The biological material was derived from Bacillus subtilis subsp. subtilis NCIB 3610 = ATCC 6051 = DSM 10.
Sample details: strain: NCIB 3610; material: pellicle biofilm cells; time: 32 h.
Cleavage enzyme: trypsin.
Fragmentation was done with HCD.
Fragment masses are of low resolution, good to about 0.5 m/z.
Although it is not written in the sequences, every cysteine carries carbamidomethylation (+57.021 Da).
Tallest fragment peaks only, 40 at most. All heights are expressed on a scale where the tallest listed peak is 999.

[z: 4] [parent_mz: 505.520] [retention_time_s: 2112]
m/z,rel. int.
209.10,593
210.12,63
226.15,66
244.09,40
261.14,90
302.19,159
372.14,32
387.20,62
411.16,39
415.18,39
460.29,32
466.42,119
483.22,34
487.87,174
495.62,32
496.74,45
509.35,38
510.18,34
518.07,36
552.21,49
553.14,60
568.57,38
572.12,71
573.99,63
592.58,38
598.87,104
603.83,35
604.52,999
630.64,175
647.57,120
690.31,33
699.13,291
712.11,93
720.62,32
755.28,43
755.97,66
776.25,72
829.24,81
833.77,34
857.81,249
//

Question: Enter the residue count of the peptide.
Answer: 17 amino acid residues.

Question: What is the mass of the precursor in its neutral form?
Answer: Using (m/z − 1.00728) × 4, the mass is 2018.051 Da.

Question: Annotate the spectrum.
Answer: 261.14 y2, 647.57 y5, 573.99 y9++, 630.64 y10++, 699.13 y11++, 466.42 y11+++, 829.24 y13++, 857.81 y14++, 209.10 b2, 244.09 y2-NH3, 372.14 y3-NH3, 604.52 y15+++ or b11-H2O++

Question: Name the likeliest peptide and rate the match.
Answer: AHPGFIHIRPVFEEQNK (0.99)

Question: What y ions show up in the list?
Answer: y2, y5, y9, y10, y11, y13 and y14.

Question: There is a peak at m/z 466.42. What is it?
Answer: Peak at m/z 466.42, assigned y11+++: the last 11 residues (HIRPVFEEQNK), charge 3+.

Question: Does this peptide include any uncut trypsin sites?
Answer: No.

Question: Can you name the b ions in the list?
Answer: b2.